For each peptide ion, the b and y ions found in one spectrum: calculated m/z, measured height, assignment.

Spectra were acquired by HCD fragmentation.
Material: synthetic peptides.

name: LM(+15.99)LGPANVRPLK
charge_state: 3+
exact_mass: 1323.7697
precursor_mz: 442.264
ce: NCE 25
mz: [147.113, 257.179, 260.197, 261.127, 306.713, 357.250, 363.735, 374.211, 399.253, 431.232, 447.780, 476.290, 484.771, 513.351, 528.285, 532.832, 589.839, 599.322, 606.350, 612.419, 713.365, 726.462, 797.499, 894.552, 951.573, 1064.657, 1065.587]
RelativeIntensity: [51, 1, 3, 326, 4, 36, 11, 39, 4, 27, 379, 643, 9, 45, 4, 1000, 15, 5, 276, 30, 5, 47, 26, 27, 27, 1, 1]
assignment: ["y1", "y4^2", "y2", "b2", "y5^2", "y3", "y6^2", "b3", "y7^2", "b4", "y8^2", "y9^2", "b9^2", "y4", "b5", "y10^2", "b11^2", "b6", "y11^2", "y5", "b7", "y6", "y7", "y8", "y9", "y10", "b10"]

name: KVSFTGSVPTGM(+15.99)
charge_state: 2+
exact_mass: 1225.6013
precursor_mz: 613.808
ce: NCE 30
mz: [166.053, 223.075, 228.171, 315.203, 324.122, 421.175, 462.271, 520.244, 563.319, 620.340, 664.297, 707.372, 765.345, 806.441, 903.493, 1004.541, 1061.563]
RelativeIntensity: [246, 333, 17, 18, 104, 1000, 26, 46, 31, 16, 13, 62, 9, 440, 19, 78, 49]
assignment: ["y1", "y2", "b2", "b3", "y3", "y4", "b4", "y5", "b5", "b6", "y7", "b7", "y8", "b8", "b9", "b10", "b11"]

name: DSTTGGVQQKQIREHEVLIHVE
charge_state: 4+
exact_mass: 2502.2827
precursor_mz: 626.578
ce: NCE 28
mz: [148.060, 203.066, 247.129, 384.188, 610.356, 622.318, 629.346, 630.838, 662.369, 681.376, 687.380, 700.383, 734.066, 751.410, 767.749, 815.457, 879.487, 943.516]
RelativeIntensity: [161, 173, 141, 108, 28, 146, 40, 22, 38, 131, 38, 870, 1000, 50, 624, 41, 33, 42]
assignment: ["y1", "b2", "y2", "y3", "y5", "b12^2", "y15^3", "y10^2", "y16^3", "y17^3", "y11^2", "y18^3", "y19^3", "y12^2", "y20^3", "y13^2", "y14^2", "y15^2"]